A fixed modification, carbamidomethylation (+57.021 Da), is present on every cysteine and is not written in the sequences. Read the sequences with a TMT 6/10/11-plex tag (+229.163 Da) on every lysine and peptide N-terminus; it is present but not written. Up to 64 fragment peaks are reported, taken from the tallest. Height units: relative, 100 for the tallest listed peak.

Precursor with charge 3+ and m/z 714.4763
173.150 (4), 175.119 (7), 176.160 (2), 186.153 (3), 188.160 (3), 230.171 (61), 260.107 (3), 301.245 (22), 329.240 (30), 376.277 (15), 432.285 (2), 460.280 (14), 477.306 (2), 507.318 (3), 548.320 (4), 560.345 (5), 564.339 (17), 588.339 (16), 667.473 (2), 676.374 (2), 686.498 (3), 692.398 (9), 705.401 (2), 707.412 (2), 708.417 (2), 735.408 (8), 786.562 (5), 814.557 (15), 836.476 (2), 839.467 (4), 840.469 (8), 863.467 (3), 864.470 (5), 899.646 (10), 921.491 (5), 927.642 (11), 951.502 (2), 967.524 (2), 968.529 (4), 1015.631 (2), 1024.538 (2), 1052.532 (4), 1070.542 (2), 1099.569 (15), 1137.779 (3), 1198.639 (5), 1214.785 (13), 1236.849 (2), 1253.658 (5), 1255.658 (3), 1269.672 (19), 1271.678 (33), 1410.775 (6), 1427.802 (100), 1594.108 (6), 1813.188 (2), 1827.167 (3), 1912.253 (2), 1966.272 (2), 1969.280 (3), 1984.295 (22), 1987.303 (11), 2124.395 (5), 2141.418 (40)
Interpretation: VKQLPLVKPYLR (prob. 99%)
PTMs: only the fixed ones | From protein: Clathrin heavy chain 1 (CLTC, Q00610) | Location: 1442-1453 | Residues whose order the peaks leave open: P5-L6, P9-L11
Marked peaks: 175.119 (y1), 548.320 (y4), 1214.785 (y8), 1813.188 (y11), 329.240 (b1), 686.498 (b2), 814.557 (b3), 927.642 (b4), 1137.779 (b6), 1236.849 (b7), 1594.108 (b8), 301.245 (a1), 786.562 (a3), 899.646 (a4), 2141.418 (precursor), 230.171 (intact tag)

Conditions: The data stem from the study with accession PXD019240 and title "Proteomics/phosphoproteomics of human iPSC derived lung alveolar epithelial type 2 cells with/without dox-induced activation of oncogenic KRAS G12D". The biological material was derived from Homo sapiens. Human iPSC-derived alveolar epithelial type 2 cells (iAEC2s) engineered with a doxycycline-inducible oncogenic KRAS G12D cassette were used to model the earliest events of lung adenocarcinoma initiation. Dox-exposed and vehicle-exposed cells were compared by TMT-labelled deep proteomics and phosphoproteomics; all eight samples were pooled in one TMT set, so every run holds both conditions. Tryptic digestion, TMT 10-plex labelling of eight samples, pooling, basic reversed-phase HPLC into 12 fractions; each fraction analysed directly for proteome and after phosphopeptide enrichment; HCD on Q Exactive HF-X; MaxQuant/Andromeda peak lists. Sample conditions: strain: iPSC line with NKX2-1 GFP and SFTPC tdTomato reporters; material: iPSC-derived alveolar epithelial type 2 cells; genotype: doxycycline-inducible KRAS G12D in AAVS1; extract: whole proteome; tmt mix: doxycycline vs vehicle. Enzymatic digestion was performed using trypsin. Analysis was carried out on Q Exactive HF-X. Fragment m/z values are singly charged equivalents where a charge could be assigned, and as recorded otherwise.